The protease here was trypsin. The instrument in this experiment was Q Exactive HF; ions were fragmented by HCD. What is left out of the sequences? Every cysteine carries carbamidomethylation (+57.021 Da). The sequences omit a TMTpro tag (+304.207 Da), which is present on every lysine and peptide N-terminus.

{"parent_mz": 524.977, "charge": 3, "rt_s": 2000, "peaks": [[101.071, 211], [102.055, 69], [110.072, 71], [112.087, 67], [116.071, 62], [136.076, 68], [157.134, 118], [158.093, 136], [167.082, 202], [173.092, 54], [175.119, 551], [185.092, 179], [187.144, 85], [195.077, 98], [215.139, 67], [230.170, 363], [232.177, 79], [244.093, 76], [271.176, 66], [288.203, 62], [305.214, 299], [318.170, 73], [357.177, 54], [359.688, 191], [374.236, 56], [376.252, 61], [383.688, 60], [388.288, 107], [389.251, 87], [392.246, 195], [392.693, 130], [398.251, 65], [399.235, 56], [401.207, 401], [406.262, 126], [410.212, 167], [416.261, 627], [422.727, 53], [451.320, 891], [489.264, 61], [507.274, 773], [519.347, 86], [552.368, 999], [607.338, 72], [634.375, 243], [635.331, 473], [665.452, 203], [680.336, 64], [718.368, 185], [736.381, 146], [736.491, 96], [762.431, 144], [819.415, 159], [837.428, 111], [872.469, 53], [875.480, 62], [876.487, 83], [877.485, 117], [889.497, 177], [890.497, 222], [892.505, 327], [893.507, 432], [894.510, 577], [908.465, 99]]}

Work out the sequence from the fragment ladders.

Given a precursor m/z of 524.977 and a charge of 3+, the neutral mass equals 1571.909 Da.

y series, C-terminal residue first, counted from water plus a proton (19.018):
y1 451.320: +432.302 = K(+304.21)
y2 552.368: +101.048 = T
y3 665.452: +113.084 = L/I
y4 736.491: +71.039 = A
What remains between the final y ion and the whole peptide (MH+)? 836.43 = a gap that this step does not resolve

b ions read from the N-terminal end; the starting point is a proton (1.007):
b1 392.246: +391.239 = S with the terminal +304.21
b2 507.274: +115.028 = D
b3 635.331: +128.057 = Q
b4 736.381: +101.050 = T
b5 837.428: +101.047 = T
b6 908.465: +71.037 = A
Going from the last b ion to the whole peptide (MH+ minus water): 646.44 = a gap that this step does not resolve

So the match is SDQTTAITK, and its mass works out to 1571.902 Da. Telling L from I takes more than these masses.

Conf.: secure, 99%
Matched peaks:
101.071 → Q immonium
305.214 → whole tag
392.246 → b1
451.320 → y1
489.264 → b2-H2O
507.274 → b2
552.368 → y2
607.338 → a3
635.331 → b3
665.452 → y3
718.368 → b4-H2O
736.381 → b4
736.491 → y4
819.415 → b5-H2O
837.428 → b5
908.465 → b6